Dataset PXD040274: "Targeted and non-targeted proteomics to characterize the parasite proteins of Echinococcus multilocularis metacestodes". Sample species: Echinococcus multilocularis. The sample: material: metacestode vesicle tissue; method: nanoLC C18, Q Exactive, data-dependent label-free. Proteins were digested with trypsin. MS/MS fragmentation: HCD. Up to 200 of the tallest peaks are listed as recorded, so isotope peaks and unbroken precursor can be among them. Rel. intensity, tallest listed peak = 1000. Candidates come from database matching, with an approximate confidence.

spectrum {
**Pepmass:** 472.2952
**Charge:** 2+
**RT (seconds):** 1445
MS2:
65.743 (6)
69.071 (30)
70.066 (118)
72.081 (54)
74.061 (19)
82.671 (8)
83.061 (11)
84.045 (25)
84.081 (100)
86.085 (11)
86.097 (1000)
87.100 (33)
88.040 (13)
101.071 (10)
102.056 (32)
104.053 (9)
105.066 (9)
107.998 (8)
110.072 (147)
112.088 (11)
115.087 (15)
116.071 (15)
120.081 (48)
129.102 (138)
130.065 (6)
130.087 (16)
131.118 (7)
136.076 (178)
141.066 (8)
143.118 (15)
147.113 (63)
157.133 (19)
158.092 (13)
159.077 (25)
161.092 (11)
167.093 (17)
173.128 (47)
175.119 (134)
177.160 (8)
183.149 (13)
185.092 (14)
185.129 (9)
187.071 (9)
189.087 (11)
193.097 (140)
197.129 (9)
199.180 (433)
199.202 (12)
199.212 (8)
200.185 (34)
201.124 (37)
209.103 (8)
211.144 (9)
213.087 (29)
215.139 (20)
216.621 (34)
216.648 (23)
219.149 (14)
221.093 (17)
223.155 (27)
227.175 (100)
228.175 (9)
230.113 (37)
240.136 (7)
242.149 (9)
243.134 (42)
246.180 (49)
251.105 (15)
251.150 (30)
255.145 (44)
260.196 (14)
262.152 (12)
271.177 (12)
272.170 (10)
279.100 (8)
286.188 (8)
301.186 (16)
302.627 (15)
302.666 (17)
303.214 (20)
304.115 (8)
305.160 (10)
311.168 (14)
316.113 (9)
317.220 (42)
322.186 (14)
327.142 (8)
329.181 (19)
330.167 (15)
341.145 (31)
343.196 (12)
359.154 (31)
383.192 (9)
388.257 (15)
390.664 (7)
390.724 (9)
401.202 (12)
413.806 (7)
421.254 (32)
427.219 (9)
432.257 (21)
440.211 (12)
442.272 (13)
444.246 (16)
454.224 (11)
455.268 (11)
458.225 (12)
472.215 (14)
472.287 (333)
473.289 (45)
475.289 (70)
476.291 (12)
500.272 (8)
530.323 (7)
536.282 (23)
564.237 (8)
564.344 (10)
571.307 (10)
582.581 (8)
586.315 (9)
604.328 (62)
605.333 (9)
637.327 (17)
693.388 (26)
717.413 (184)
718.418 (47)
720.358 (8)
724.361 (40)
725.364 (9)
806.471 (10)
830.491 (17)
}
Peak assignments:
147.113 → y1+
246.180 → y2+
317.220 → y3+
388.257 → y4+
475.289 → y5+
604.328 → y6+
302.666 → y6++
717.413 → y7+
830.491 → y8+
227.175 → b2+
129.102 → y1-H2O+
130.087 → y1-NH3+
586.315 → y6-H2O+
199.180 → a2+
141.066 → int SA-H2O
159.077 → int SA
215.139 → int LE-CO
230.113 → int SAA
242.149 → int AAV
243.134 → int LE
329.181 → int SAAV
330.167 → int LES
359.154 → int ESAA
401.202 → int LESA
72.081 → immonium V
84.045 → immonium E-H2O
84.081 → immonium K-NH3
86.097 → immonium L/I
102.056 → immonium E
87.100 → immonium L/I isotope
200.185 → a2+ isotope
476.291 → y5+ isotope
605.333 → y6+ isotope
718.418 → y7+ isotope
Candidate peptides:
1) IILESAAVK - 99%
Mods: none
Molecular formula: C43H78N10O13
Intensity explained: 53%
From protein: Coatomer subunit gamma (EmuJ_000129600, A0A087VZ69)
Taxon: Echinococcus multilocularis